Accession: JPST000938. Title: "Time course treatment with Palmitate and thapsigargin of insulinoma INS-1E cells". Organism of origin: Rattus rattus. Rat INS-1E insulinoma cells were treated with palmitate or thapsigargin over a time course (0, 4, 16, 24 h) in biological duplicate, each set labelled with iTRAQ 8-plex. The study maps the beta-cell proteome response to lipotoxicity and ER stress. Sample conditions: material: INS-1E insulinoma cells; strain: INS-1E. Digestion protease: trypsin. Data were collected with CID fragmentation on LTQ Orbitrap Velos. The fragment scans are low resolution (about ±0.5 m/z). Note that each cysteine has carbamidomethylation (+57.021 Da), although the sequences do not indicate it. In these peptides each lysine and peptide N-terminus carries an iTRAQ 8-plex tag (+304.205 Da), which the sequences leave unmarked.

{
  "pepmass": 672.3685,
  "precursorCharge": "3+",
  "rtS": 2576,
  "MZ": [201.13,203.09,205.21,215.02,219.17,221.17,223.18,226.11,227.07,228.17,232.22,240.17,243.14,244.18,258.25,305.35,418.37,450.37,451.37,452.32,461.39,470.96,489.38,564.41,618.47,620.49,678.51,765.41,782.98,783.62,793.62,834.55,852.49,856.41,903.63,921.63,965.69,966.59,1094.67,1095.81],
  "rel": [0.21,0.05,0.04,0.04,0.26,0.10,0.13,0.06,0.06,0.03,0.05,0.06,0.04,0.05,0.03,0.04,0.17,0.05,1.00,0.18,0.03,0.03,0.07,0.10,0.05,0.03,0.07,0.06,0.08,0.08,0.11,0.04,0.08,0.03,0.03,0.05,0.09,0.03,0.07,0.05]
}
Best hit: LAEM[+15.9949]SLEQDNIK
How sure: 99%
PTMs: oxidation on M4
Calculated mass: 2014.0866 Da
Intensity explained: 61%
Cleavages seen: 11 of 11
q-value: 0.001
Order not shown by the fragments: none
Fragment assignments:
- 418.37: b1
- 451.37: y1
- 452.32: y1+i
- 489.38: b2
- 564.41: y2
- 618.47: b3
- 678.51: y3
- 765.41: b4
- 782.98: b11²⁺
- 793.62: y4
- 834.55: b5-H2O
- 852.49: b5
- 903.63: y5-H2O
- 921.63: y5
- 965.69: b6
- 966.59: b6+i
- 1094.67: b7
- 1095.81: b7+i